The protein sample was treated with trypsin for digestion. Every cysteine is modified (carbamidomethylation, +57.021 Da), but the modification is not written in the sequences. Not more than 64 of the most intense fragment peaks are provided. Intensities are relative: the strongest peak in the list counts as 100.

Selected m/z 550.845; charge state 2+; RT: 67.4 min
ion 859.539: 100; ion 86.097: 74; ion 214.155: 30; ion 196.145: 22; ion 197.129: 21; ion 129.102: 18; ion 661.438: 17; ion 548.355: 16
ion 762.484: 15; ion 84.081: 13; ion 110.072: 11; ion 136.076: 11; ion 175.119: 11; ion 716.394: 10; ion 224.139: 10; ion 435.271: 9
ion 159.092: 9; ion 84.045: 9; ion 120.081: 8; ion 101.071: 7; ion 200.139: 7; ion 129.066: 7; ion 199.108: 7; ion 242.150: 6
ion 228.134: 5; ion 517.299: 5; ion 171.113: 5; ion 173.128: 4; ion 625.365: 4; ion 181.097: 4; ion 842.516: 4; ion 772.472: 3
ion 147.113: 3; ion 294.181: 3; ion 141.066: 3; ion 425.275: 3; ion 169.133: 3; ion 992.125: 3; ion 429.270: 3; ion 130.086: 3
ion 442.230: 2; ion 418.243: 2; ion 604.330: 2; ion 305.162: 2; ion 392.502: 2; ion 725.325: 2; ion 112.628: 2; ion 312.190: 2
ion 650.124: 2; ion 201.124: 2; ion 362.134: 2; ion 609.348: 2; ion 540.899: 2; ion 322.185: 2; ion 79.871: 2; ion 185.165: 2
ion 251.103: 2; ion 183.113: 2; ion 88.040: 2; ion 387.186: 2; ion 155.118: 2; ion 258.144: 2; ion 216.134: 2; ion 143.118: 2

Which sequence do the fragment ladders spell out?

Converting the precursor at m/z 550.845 (2+) to neutral mass gives 1099.675 Da.

The y series goes from the C-terminus, and its starting value is water plus a proton (19.018):
y1 175.119: +156.101 = R
y2 322.185: +147.066 = F
y3 435.271: +113.086 = L/I
y4 548.355: +113.084 = L/I
y5 661.438: +113.083 = L/I
y6 762.484: +101.046 = T
y7 859.539: +97.055 = P
Step from the last y ion to MH+: 241.14 = possibly L/I + Q

The steps fix (241.14 Da)PTLLLFR, where a mass stands for residues that they leave open. L is written for L/I.

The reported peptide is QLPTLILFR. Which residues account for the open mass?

- QL: calculated 241.143, observed 241.14
Whole peptide: calculated 1099.675 Da, measured 1099.675.

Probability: 0.99
What each peak is: y7 at 859.539, imm L/I at 86.097, a2 at 214.155, y5 at 661.438, y4 at 548.355, y6 at 762.484, y1 at 175.119, b2-18 at 224.139, y3 at 435.271, imm Q-17 at 84.045, imm F at 120.081, a1 at 101.071, int. PT at 199.108, b2 at 242.150, int. PT-28 at 171.113, int. PT-18 at 181.097, y7-17 at 842.516, int. LPT-18 at 294.181, int. LPTL at 425.275, y3-17 at 418.243, y2-17 at 305.162, int. LPT at 312.190, y2 at 322.185